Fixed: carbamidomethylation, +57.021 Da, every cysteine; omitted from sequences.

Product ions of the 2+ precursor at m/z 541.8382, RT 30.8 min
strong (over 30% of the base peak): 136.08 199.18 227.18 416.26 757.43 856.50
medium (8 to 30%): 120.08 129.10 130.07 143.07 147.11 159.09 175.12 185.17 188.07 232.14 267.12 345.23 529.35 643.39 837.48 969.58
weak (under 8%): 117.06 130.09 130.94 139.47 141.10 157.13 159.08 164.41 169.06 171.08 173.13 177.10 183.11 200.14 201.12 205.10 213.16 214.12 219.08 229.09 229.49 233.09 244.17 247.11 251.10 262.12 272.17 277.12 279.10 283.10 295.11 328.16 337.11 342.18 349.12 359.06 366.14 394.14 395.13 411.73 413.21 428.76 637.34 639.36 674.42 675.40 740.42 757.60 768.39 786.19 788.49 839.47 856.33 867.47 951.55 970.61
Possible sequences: {"LLVNNLAIGR": "firm"}
Modified residues: none; Elemental formula: C48H87N15O13; Theoretical neutral mass: 1081.6608 Da; Mass error: +1.0 ppm; Explained intensity: 56%; Bonds covered: 9 of 9; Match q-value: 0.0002; Termini: one end was not made by the enzyme; Stretches of unproven order: none
Ion assignments: 175.12 y1+, 232.14 y2+, 345.23 y3+, 416.26 y4+, 529.35 y5+, 643.39 y6+, 757.43 y7+, 856.50 y8+, 428.76 y8++, 969.58 y9+, 227.18 b2+, 839.47 y8-NH3+, 199.18 a2+, 185.17 int LV-CO, 213.16 int LV, 214.12 int VN, 229.09 int NN, 328.16 int VNN, 342.18 int NNL

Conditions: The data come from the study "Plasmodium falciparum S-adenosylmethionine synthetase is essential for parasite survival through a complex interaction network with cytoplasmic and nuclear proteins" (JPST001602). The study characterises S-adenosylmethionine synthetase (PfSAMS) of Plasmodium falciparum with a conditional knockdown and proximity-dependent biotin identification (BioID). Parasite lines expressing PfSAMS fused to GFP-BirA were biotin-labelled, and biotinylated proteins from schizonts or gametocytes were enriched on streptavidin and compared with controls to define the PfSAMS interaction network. Conditions of this sample: organism: Plasmodium falciparum; strain: NF54; extract: streptavidin pull-down of biotinylated proteins; method: nanoLC-MS/MS Orbitrap Exploris 480 DDA positive mode. Proteolytic enzyme: trypsin. Fragmentation: HCD.